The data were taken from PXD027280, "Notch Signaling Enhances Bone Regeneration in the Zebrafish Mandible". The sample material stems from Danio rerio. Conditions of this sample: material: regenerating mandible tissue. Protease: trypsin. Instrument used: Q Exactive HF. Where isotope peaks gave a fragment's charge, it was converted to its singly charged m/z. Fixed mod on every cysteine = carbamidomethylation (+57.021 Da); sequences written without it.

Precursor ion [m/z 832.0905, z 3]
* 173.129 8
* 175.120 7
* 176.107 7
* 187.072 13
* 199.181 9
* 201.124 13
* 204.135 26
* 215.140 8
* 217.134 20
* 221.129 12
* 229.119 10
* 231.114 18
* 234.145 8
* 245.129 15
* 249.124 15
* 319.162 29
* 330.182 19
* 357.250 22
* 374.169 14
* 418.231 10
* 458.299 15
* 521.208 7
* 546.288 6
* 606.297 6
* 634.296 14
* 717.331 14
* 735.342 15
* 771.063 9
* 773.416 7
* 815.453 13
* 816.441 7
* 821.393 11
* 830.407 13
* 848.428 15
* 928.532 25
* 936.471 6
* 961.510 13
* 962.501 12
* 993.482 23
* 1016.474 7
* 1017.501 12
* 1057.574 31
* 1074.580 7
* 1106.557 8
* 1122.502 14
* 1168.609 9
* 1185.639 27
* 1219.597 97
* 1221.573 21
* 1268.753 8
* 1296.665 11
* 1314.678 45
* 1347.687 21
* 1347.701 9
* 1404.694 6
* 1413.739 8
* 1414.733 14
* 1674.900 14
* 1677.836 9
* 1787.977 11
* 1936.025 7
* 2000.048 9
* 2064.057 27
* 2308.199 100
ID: GEPFEM[Oxidation]LTIIKPEGYQVQVN[Deamidated]GK, leaning or GEP[Oxidation]FEMLTIIKPEGYQVQVN[Deamidated]GK, doubtful
These differ only in where the modification sits.
Protein match: Si:dkey-151j17.4 (lgals4, A0A0R4II06)
Observed mass: 2493.250 Da
Annotated peaks, taking the likeliest candidate: y2 = 204.14, y3 = 319.16, y4 = 418.23, y5 = 546.29, y7 = 773.42, y8 = 936.47, y9 = 993.48, y11 = 1219.60, y12 = 1347.69, y15 = 1674.90, y16 = 1787.98, y18 = 2064.06, y20 = 2308.20, b2 = 187.07, b9-18 = 1016.47, EPF internal = 374.17, PFEM[Oxidation] internal = 521.21, PFEM[Oxidation]LT internal = 735.34